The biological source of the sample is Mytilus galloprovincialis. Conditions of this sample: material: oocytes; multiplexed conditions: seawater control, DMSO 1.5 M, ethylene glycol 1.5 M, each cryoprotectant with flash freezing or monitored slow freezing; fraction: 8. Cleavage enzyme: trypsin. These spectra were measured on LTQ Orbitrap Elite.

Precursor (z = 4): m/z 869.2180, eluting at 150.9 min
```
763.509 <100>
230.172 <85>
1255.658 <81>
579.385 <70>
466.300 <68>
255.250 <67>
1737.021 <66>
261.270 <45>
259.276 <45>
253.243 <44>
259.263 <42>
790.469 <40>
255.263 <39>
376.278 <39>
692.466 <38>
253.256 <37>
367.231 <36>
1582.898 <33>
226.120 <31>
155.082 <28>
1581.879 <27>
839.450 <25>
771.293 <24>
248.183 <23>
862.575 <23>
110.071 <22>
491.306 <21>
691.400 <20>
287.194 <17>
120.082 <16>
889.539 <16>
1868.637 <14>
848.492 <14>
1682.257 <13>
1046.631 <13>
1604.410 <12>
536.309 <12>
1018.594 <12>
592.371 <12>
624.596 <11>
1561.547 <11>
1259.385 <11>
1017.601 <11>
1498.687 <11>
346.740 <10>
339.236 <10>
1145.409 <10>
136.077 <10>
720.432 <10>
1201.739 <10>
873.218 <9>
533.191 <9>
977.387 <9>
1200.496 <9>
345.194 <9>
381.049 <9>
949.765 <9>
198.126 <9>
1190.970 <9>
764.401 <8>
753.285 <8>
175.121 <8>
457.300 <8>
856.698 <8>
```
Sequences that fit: {"[+229.1629]-HVILAVPGAFTPGC[+57.0215]SMTHLPGYVSNFDK[+229.1629]": "90%"}
Mods: a TMT 6/10/11-plex tag on the N-terminus, carbamidomethylation on C14 and a TMT 6/10/11-plex tag on K28; Theoretical neutral mass: 3472.8041 Da; Error: +11.1 ppm; Share of listed intensity explained: 43%; Bond coverage: 10 of 27; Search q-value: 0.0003; Protein: Peroxiredoxin-5 (MGAL_10B088510, A0A8B6GKK6); Location: 65-92; Species: Mytilus galloprovincialis
Fragment matches:
```
763.509 <100> = b5
230.172 <85> = tag ion
1255.658 <81> = y9
579.385 <70> = b3
466.300 <68> = b2
255.250 <67> = n/a
1737.021 <66> = n/a
261.270 <45> = n/a
259.276 <45> = n/a
253.243 <44> = n/a
259.263 <42> = n/a
790.469 <40> = n/a
255.263 <39> = n/a
376.278 <39> = y1
692.466 <38> = b4
253.256 <37> = n/a
367.231 <36> = b1
1582.898 <33> = n/a
226.120 <31> = internal PGA
155.082 <28> = n/a
1581.879 <27> = n/a
839.450 <25> = y5
771.293 <24> = n/a
248.183 <23> = n/a
862.575 <23> = b6
110.071 <22> = immonium H
491.306 <21> = y2
691.400 <20> = n/a
287.194 <17> = n/a
120.082 <16> = immonium F
889.539 <16> = n/a
1868.637 <14> = n/a
848.492 <14> = n/a
1682.257 <13> = n/a
1046.631 <13> = n/a
1604.410 <12> = n/a
536.309 <12> = n/a
1018.594 <12> = n/a
592.371 <12> = n/a
624.596 <11> = n/a
1561.547 <11> = n/a
1259.385 <11> = n/a
1017.601 <11> = n/a
1498.687 <11> = n/a
346.740 <10> = b4++
339.236 <10> = a1
1145.409 <10> = n/a
136.077 <10> = immonium Y
720.432 <10> = n/a
1201.739 <10> = n/a
873.218 <9> = n/a
533.191 <9> = internal PGC[+57.0215]SM
977.387 <9> = n/a
1200.496 <9> = n/a
345.194 <9> = n/a
381.049 <9> = n/a
949.765 <9> = n/a
198.126 <9> = n/a
1190.970 <9> = n/a
764.401 <8> = n/a
753.285 <8> = n/a
175.121 <8> = n/a
457.300 <8> = n/a
856.698 <8> = n/a
```
Apparently also in the isolation window: [+229.1629]-GIGYAVVQALC[+57.0215]K[+229.1629]/2 at m/z 869.02, with b3 457.300, y2 536.309, b5 691.400, y4 720.432, b6 790.469, y5 848.492, b7 889.539, b8 1017.601, y7 1046.631